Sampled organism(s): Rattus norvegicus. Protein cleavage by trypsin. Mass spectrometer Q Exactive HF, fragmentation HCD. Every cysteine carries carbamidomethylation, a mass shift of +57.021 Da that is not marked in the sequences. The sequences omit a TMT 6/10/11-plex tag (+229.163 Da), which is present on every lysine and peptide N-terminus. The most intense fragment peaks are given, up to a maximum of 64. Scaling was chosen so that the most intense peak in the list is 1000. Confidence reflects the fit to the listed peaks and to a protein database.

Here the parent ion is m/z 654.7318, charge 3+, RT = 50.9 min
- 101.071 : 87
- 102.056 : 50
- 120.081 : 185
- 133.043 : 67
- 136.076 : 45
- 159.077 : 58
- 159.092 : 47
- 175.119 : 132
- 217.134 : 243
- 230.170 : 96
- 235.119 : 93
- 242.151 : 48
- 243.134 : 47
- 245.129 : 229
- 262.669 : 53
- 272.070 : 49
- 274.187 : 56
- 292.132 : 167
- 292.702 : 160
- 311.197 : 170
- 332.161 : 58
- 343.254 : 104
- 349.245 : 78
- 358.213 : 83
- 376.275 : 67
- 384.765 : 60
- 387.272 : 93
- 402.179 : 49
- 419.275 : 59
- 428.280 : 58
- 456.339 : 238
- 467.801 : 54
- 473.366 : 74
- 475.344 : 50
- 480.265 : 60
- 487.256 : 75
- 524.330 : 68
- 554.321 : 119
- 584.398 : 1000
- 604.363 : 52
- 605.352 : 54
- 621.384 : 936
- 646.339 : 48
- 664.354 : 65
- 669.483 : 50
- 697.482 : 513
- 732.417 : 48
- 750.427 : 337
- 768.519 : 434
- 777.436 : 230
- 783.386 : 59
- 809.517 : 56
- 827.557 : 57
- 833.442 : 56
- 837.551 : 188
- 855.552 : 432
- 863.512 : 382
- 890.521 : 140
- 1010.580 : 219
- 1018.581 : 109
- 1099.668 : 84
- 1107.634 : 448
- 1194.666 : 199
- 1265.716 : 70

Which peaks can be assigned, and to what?
584.398 b3+ | 621.384 y5+ | 697.482 b4+ | 1107.634 y9+ | 768.519 b5+ | 855.552 b6+ | 863.512 y7+ | 750.427 y6+ | 217.134 internal PF-CO | 456.339 b2+ | 245.129 internal PF | 1010.580 y8+ | 1194.666 y10+ | 120.081 immonium F | 311.197 y5++ | 175.119 y1+ | 554.321 y9++ | 343.254 b1+ | 230.170 cleaved tag | 387.272 y3+ | 235.119 internal PH | 101.071 immonium Q | 1099.668 b8+ | 358.213 internal PFL | 487.256 internal PFLE | 524.330 y4+ | 332.161 internal SPF | 159.077 internal AS | 827.557 a6+ | 274.187 y2+ | 262.669 y4++ | 604.363 y5-NH3+ | 102.056 immonium E | 669.483 a4+ | 242.151 internal LQ | 732.417 y6-H2O+ | 243.134 internal LE

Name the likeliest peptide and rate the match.
LLQIASPFLEPHLVR (confidence 0.99)

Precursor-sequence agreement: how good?
The m/z should be 654.7294 in theory, so the error is +3.6 ppm.